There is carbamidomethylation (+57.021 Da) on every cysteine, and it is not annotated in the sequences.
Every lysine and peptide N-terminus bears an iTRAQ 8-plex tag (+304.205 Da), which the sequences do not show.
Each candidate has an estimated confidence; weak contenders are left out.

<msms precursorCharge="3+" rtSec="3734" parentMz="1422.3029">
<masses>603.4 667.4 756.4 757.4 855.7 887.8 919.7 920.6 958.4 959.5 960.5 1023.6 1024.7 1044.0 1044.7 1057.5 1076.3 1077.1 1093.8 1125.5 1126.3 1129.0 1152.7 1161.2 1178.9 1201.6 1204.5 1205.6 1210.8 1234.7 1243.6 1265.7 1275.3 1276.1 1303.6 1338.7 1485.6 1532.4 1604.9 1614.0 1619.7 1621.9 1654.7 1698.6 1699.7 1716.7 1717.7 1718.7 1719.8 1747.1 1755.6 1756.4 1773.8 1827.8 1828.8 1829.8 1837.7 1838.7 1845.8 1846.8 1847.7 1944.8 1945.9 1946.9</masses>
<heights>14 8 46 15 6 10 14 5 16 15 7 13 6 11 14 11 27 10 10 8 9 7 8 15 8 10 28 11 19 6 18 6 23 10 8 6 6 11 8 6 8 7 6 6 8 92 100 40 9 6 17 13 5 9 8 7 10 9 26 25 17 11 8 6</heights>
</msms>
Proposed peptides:
1) SM[Oxidation]QPGSDQNHFCQPTDVAVEPSTGAVFVSDGYCNSR (probable)
PTMs: oxidation on M2; Precursor mass error: +0.7 ppm; Protein: Peptidylglycine alpha-amidating monooxygenase (Pam, P14925); Residues: 623-658; Order taken from the database: S1-Q3, P4-D7, Q8-N9, H10-C12, P14-D16, S22-A25, S29-D30, G31-R36
Ions assigned:
756.4 → y6
958.4 → y8
1057.5 → y9
1204.5 → y10
1303.6 → y11
1619.7 → y15
1716.7 → y16
1845.8 → y17
1944.8 → y18
1621.9 → y29^2+
667.4 → b3
1023.6 → b7
1265.7 → b9
855.7 → b12^2+
1837.7 → b13
919.7 → b13^2+
1076.3 → b16^2+
1125.5 → b17^2+
1161.2 → b18^2+
1210.8 → b19^2+
1275.3 → b20^2+
1604.9 → b27^2+
1755.6 → b30^2+
1699.7 → y16-NH3
1827.8 → y17-H2O
1201.6 → b19-H2O^2+
757.4 → y6 13C
1024.7 → b7 13C
1205.6 → y10 13C
1717.7 → y16 13C
1838.7 → b13 13C
1846.8 → y17 13C
1945.9 → y18 13C

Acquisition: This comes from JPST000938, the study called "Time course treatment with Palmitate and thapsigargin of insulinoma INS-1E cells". In terms of species, the sample is from Rattus rattus. The sample: material: INS-1E insulinoma cells; strain: INS-1E. The peptides result from digestion with trypsin. Instrument and fragmentation method: LTQ Orbitrap Velos, CID. MS2 resolution: low (0.5 m/z tolerance).